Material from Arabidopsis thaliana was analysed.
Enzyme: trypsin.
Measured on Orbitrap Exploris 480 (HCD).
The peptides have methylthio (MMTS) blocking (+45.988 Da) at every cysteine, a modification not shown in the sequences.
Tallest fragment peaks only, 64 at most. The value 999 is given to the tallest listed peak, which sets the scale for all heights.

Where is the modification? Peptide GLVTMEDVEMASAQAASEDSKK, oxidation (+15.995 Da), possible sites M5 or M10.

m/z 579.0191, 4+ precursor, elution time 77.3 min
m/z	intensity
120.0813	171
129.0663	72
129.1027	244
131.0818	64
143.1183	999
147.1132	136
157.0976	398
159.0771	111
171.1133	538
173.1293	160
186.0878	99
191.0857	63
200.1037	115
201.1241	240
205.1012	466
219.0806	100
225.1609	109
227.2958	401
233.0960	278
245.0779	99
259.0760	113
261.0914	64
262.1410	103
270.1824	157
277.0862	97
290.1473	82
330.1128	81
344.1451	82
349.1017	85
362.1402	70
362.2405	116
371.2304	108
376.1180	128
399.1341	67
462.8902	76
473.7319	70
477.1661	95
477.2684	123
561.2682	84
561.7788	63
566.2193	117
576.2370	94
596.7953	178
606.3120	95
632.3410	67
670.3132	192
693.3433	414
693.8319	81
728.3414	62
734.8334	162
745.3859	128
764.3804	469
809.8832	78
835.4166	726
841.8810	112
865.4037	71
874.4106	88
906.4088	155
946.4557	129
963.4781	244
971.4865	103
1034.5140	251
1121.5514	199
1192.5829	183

Modification at M10 explains y13++ at 670.3132, y14++ at 734.8334 and y17++ at 906.4088; modification at M5 does not. M10 is the modified position, so the peptide reads GLVTMEDVEM(ox)ASAQAASEDSKK.

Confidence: 99%
Labelled peaks:
- y1+, 147.11
- y3+, 362.24
- y4+, 477.27
- y5+, 606.31
- y6+, 693.34
- y7+, 764.38
- y8+, 835.42
- y9+, 963.48
- y10+, 1034.51
- y11+, 1121.55
- y12+, 1192.58
- y12++, 596.80
- y13++, 670.31
- y14++, 734.83
- y16++, 841.88
- y17++, 906.41
- b2+, 171.11
- b3+, 270.18
- b4+, 371.23
- y1-H2O+, 129.10
- y9-NH3+, 946.46
- y9-NH3++, 473.73
- y16-CH4SO++, 809.88
- y17-CH4SO++, 874.41
- a2+, 143.12
- internal-AS-CO, 131.08
- internal-AS, 159.08
- internal-VT-CO, 173.13
- internal-M(ox)A-CO, 191.09
- internal-AQ, 200.10
- internal-VT, 201.12
- internal-TM-CO, 205.10
- internal-M(ox)A, 219.08
- internal-TM, 233.10
- internal-ED, 245.08
- internal-EM(ox)-H2O, 259.08
- internal-ME, 261.09
- internal-EM(ox), 277.09
- internal-EDV, 344.15
- internal-TME, 362.14
- internal-MED, 376.12
- internal-TMED, 477.17